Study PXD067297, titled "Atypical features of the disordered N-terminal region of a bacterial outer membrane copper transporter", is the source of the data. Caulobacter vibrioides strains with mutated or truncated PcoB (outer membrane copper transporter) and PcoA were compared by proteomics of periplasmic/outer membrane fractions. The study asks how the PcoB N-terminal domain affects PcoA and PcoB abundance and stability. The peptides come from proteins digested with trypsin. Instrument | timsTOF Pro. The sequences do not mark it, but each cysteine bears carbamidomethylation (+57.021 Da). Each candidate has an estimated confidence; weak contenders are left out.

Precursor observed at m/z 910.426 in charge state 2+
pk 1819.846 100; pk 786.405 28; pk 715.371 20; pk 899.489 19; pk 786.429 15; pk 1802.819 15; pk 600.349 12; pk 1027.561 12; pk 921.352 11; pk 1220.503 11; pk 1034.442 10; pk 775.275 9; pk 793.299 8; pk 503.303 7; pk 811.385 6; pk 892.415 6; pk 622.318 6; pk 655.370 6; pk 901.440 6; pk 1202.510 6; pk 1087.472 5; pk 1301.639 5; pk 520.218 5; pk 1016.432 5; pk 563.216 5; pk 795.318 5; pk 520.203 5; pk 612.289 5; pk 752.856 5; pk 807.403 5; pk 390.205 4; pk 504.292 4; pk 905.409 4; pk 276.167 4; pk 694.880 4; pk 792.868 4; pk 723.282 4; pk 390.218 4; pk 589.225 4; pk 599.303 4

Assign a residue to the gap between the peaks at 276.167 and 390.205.
The separation is 114.038, consistent with asparagine (N) at residue mass 114.043.

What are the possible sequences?
EADGFGDTQIADPLNTR, almost certain, 99%

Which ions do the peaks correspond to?
276.167  y2
390.205  y3
503.303  y4
520.203  b5
600.349  y5
622.318  y11²⁺
715.371  y6
775.275  b8-H2O
786.405  y7
793.299  b8
899.489  y8
921.352  b9
1016.432  b10-H2O
1027.561  y9
1034.442  b10
1087.472  b11-H2O
1202.510  b12-H2O
1220.503  b12
1819.846  precursor

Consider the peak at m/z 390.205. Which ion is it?
What appears at m/z 390.205 is y3, namely the last 3 residues (NTR), charge 1+.

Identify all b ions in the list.
b5, b8, b9, b10 and b12.